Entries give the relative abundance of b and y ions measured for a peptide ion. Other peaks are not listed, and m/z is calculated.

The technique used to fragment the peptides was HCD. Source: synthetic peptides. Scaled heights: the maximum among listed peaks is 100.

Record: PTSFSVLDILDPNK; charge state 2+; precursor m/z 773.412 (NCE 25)
147.113 5 y1
199.108 42 b2
261.156 1 y2
286.140 14 b3
358.208 100 y3
433.208 18 b4
473.235 56 y4
520.240 15 b5
586.320 24 y5
619.309 22 b6
674.361 1 y12^2
699.404 21 y6
724.885 2 y13^2
732.393 17 b7
814.430 45 y7
847.420 22 b8
927.515 72 y8
960.504 17 b9
1026.583 33 y9
1073.588 27 b10
1113.615 55 y10
1188.615 56 b11
1260.683 25 y11
1347.715 76 y12
1399.710 2 b13
1448.763 19 y13

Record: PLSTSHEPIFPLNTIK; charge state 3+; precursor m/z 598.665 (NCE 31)
147.113 22 y1
211.144 57 b2
260.197 7 y2
312.161 33 b6^2
343.216 18 y6^2
361.245 7 y3
376.682 39 b7^2
399.224 2 b4
416.750 6 y7^2
425.209 39 b8^2
475.287 12 y4
481.751 13 b9^2
486.256 4 b5
521.818 20 y9^2
555.285 9 b10^2
588.372 7 y5
603.811 3 b11^2
623.315 18 b6
654.869 5 y11^2
685.424 100 y6
698.385 5 y12^2
748.909 3 y13^2
752.357 41 b7
792.425 42 y14^2
824.441 4 b15^2
832.493 70 y7
848.967 16 y15^2
945.577 11 y8
962.494 15 b9
1042.630 70 y9
1109.563 10 b10
1171.672 8 y10

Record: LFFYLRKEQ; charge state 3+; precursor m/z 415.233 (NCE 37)
147.076 3 y1
261.160 4 b2
337.203 3 y5^2
404.214 10 y3
418.735 16 y6^2
492.269 15 y7^2
560.315 18 y4
565.803 2 y8^2
673.399 70 y5
836.462 100 y6
983.531 26 y7

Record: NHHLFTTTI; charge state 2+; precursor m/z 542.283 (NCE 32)
132.102 42 y1
233.150 100 y2
251.630 4 b4^2
252.109 51 b2
325.164 26 b5^2
334.197 6 y3
375.688 25 b6^2
389.168 68 b3
426.212 12 b7^2
435.245 2 y4
476.735 5 b8^2
502.252 76 b4
582.313 8 y5
649.320 51 b5
750.368 17 b6
832.456 2 y7
851.416 7 b7
952.464 4 b8

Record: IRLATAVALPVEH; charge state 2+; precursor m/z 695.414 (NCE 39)
156.077 100 y1
270.192 3 b2
285.119 21 y2
363.237 3 b7^2
384.188 3 y3
398.756 3 b8^2
481.241 15 y4
555.361 1 b5
594.325 1 y5
626.398 11 b6
725.467 15 b7
796.504 43 b8
909.588 27 b9
1006.641 3 b10
1105.709 5 b11
1234.752 8 b12

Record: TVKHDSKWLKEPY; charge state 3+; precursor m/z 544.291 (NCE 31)
182.081 20 y1
201.123 13 b2
279.134 100 y2
291.156 1 b5^2
329.218 2 b3
334.672 2 b6^2
398.719 20 b7^2
408.177 5 y3
418.221 5 y6^2
466.277 2 b4
482.269 4 y7^2
491.759 11 b8^2
525.785 21 y8^2
536.271 12 y4
548.301 7 b9^2
581.304 28 b5
583.298 3 y9^2
612.348 5 b10^2
649.356 12 y5
651.828 20 y10^2
676.870 16 b11^2
715.875 23 y11^2
725.396 1 b12^2
765.409 2 y12^2
796.431 4 b7
835.435 11 y6
1095.595 1 b9
1165.589 1 y9

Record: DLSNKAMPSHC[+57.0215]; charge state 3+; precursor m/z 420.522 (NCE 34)
179.048 42 y1
229.118 25 b2
250.600 14 y4^2
316.107 70 y2
316.150 3 b3
403.139 30 y3
415.686 8 y7^2
430.193 3 b4
472.707 2 y8^2
500.192 100 y4
516.224 6 y9^2
541.258 5 b10^2
558.288 4 b5
629.325 26 b6
631.233 22 y5
702.270 19 y6
830.365 7 y7

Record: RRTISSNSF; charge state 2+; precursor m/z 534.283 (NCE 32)
166.086 74 y1
253.118 84 y2
307.690 10 b5^2
313.210 14 b2
351.206 12 b6^2
367.161 8 y3
408.228 76 b7^2
451.744 100 b8^2
541.225 8 y5
701.405 6 b6
815.448 17 b7
911.458 9 y8

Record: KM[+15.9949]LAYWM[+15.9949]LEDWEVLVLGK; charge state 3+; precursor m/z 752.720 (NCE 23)
147.113 17 y1
204.134 92 y2
317.218 100 y3
416.287 50 y4
460.259 8 b4
472.284 25 y8^2
478.722 75 b7^2
529.371 58 y5
535.264 25 b8^2
599.785 42 b9^2
623.322 33 b5
628.439 75 y6
650.861 17 y11^2
657.299 25 b10^2
724.379 50 y12^2
757.482 75 y7
809.401 25 b6
814.860 58 b12^2
817.418 25 y13^2
864.394 33 b13^2
920.936 50 b14^2
943.561 33 y8
956.437 33 b7
970.470 25 b15^2
1058.588 75 y9
1069.521 8 b8
1187.631 50 y10
1300.715 25 y11

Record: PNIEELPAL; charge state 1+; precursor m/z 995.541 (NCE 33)
203.139 2 y2
212.103 100 b2
300.192 22 y3
325.187 57 b3
413.276 6 y4
454.230 44 b4
583.272 64 b5
696.356 14 b6
793.409 2 b7
864.446 1 b8

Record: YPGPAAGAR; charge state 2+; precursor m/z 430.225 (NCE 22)
261.123 12 b2
271.656 7 y6^2
300.167 14 y7^2
303.178 3 y3
318.145 6 b3
348.693 100 y8^2
374.215 3 y4
445.252 4 y5
542.305 11 y6
599.326 40 y7
696.379 9 y8

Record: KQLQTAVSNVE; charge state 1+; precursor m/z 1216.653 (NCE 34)
247.129 6 y2
257.161 21 b2
370.245 25 b3
448.204 6 y4
498.303 28 b4
547.272 4 y5
599.351 30 b5
618.309 5 y6
670.388 71 b6
769.457 100 b7
856.489 30 b8
970.532 41 b9
1069.600 40 b10

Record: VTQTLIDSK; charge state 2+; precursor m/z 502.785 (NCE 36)
147.113 44 y1
201.123 100 b2
234.145 51 y2
349.172 91 y3
462.256 56 y4
575.340 49 y5
676.388 44 y6
804.446 24 y7
905.494 51 y8